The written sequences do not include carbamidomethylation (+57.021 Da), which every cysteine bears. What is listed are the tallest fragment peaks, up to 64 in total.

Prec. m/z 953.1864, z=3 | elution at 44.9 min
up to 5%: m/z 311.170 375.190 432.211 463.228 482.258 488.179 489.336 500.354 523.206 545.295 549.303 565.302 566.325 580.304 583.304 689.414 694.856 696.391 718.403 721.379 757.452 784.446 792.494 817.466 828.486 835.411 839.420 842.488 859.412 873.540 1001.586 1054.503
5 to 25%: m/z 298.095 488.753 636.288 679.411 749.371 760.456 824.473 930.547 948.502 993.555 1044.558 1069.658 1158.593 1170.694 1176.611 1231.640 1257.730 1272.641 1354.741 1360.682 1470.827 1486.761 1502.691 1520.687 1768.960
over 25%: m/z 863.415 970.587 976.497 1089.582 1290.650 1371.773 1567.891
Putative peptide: HCPGAILNIISNPVNSTVPIAAETLKK
Assignment confidence: firm, 99%
Next best: none
Mods: only the fixed ones | Theoretical neutral mass: 2856.5531 Da | Precursor error: -5.5 ppm | Matched intensity: 82% | Bonds covered: 19 of 26 | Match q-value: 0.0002 | Protein match: Malate dehydrogenase (PPAR00522_LOCUS17819, A0A6U0Y689) | Position in protein: 130-156 | Neutral mass: 2856.537 Da | Residues the ladder does not order: H1-C2, P3-A5, A22-E23, T24-K27
Identified fragments: 489.336 (y4) | 689.414 (y6) | 760.456 (y7) | 873.540 (y8) | 970.587 (y9) | 1069.658 (y10) | 1170.694 (y11) | 1257.730 (y12) | 1371.773 (y13) | 1470.827 (y14) | 1567.891 (y15) | 784.446 (y15^2) | 1768.960 (y17) | 298.095 (b2) | 523.206 (b5) | 636.288 (b6) | 749.371 (b7) | 375.190 (b7^2) | 863.415 (b8) | 432.211 (b8^2) | 976.497 (b9) | 488.753 (b9^2) | 1089.582 (b10) | 545.295 (b10^2) | 1176.611 (b11) | 1290.650 (b12) | 1486.761 (b14) | 1354.741 (y13-17) | 1158.593 (b11-18) | 580.304 (b11-17^2) | 1272.641 (b12-18) | 835.411 (b16-18^2) | 721.379 (a7) | 948.502 (a9) | 311.170 (internal NPV) | 482.258 (internal PIAAE) | 566.325 (internal PGAILN) | 583.304 (internal PIAAET)

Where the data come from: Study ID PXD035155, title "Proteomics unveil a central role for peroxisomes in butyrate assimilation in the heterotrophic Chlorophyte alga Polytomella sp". The sample was taken from Polytomella sp. SAG 198.80. The study asks which metabolic pathways let the non-photosynthetic green alga Polytomella sp. assimilate butyrate, a volatile fatty acid found in dark fermentation effluents. Cells were grown on acetate or butyrate at 1 gC/L, sampled in exponential phase and compared by label-free quantitative proteomics, with three biological replicates per carbon source. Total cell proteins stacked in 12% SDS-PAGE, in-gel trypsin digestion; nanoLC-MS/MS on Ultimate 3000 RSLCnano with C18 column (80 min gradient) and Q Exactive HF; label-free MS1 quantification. Protease used: trypsin. Instrument for these spectra: Q Exactive HF.